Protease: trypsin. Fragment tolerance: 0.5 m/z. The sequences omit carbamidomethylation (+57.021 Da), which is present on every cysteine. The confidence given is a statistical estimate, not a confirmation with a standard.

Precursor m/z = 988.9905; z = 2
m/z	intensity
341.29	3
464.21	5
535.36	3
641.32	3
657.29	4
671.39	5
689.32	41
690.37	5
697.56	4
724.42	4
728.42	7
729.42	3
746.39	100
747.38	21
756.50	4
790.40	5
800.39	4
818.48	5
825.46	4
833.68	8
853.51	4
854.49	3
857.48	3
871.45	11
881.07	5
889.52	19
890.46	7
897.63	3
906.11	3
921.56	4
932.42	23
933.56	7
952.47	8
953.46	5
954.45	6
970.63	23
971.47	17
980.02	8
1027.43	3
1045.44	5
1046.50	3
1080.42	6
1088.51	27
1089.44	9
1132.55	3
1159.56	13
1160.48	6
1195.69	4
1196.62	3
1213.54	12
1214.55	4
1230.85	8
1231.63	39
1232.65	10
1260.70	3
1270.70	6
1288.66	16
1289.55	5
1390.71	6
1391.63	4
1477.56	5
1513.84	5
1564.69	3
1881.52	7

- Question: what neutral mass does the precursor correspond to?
  1975.966 Da. Working: subtract the proton mass 1.00728 from the m/z, then multiply by 2.

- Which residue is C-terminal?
  Residue: lysine (K).

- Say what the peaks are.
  {"464.21": "y4", "535.36": "y5", "689.32": "y7", "746.39": "y8", "932.42": "y9", "1088.51": "y11", "1159.56": "y12", "1390.71": "y14", "1477.56": "y15", "1564.69": "y16", "747.38": "b7", "818.48": "b8", "889.52": "b9", "1045.44": "b11", "1231.63": "b12", "1288.66": "b13", "1513.84": "b16", "671.39": "y7-18", "728.42": "y8-18", "800.39": "b8-18", "871.45": "b9-18", "970.63": "b10-18", "1270.70": "b13-18", "790.40": "a8", "1260.70": "a13", "1213.54": "b12-18 or y13-17", "980.02": "p-18^2", "690.37": "y7+i", "890.46": "b9+i", "933.56": "y9+i", "1046.50": "b11+i", "1089.44": "y11+i", "1160.48": "y12+i", "1232.65": "b12+i", "1289.55": "b13+i", "1391.63": "y14+i"}

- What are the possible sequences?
  #1 VVLTSSCAAVGWGPGADTTK	confident

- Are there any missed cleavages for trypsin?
  There are none.

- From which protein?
  EF-hand domain-containing protein (A0A8W8IG65), residues 348 to 367; number of other genes with the same peptide: 4.